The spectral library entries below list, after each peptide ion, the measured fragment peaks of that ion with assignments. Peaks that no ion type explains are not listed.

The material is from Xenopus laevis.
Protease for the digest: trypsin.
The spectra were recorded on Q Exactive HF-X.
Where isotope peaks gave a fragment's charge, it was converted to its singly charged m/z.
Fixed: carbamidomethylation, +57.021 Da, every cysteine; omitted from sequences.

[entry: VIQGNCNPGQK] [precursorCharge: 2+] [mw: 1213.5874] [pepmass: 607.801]
M/Z | I(rel) (%) | label
101.071 | 31 | imm Q
129.102 | 28 | y1-H2O
130.086 | 12 | y1-NH3
133.043 | 7 | imm C(cam)
147.113 | 23 | y1
185.165 | 100 | a2
213.160 | 24 | b2
283.140 | 11 | internal-PGQ
332.193 | 7 | y3
341.219 | 6 | b3
412.219 | 7 | y4-NH3
429.246 | 69 | y4
543.288 | 12 | y5
703.320 | 8 | y6
817.364 | 8 | y7
857.354 | 7 | y8-NH3
874.384 | 74 | y8
985.419 | 43 | y9-NH3
1002.440 | 41 | y9
P(correct): 99%

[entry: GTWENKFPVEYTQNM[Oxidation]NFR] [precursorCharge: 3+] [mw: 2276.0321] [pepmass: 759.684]
M/Z | I(rel) (%) | label
101.071 | 26 | imm Q
102.055 | 16 | imm E
120.081 | 33 | imm F
136.076 | 100 | imm Y
159.076 | 14 | b2
159.092 | 94 | imm W
169.133 | 17 | internal-PV-CO
175.119 | 18 | y1
197.128 | 20 | internal-PV
243.145 | 18 | internal-NK
265.118 | 13 | internal-YT
316.130 | 11 | internal-WE
322.188 | 16 | y2
326.171 | 14 | internal-PVE
327.145 | 16 | b3-H2O
436.230 | 17 | y3
633.310 | 32 | y5-CH4SO
697.307 | 69 | y5
761.365 | 49 | y6-CH4SO
825.366 | 51 | y6
862.415 | 29 | y7-CH4SO
863.405 | 82 | b7
926.415 | 49 | y7
942.444 | 13 | b8-H2O
960.456 | 18 | b8
1025.479 | 42 | y8-CH4SO
1089.477 | 28 | y8
1154.526 | 39 | y9-CH4SO
1188.564 | 22 | b10
1218.520 | 27 | y9
1350.640 | 24 | y11-CH4SO
1414.637 | 21 | y11
P(correct): 99%

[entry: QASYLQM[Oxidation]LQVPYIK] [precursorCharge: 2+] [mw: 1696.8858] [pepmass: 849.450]
M/Z | I(rel) (%) | label
101.071 | 11 | a1
129.103 | 13 | y1-H2O
130.086 | 5 | y1-NH3
136.076 | 38 | imm Y
147.113 | 14 | y1
172.108 | 15 | a2
200.103 | 16 | b2
260.197 | 16 | y2
269.124 | 11 | b3-H2O
287.135 | 6 | b3
374.208 | 11 | internal-PYI
389.184 | 10 | internal-LQM[Oxidation]
432.188 | 7 | b4-H2O
433.172 | 11 | b4-NH3
520.314 | 100 | y4
546.255 | 9 | b5-NH3
619.381 | 13 | y5
860.525 | 6 | y7
1007.561 | 6 | y8
1071.619 | 11 | y9-CH4SO
1118.590 | 6 | y9-NH3
1135.620 | 7 | y9
1248.701 | 6 | y10
P(correct): 99%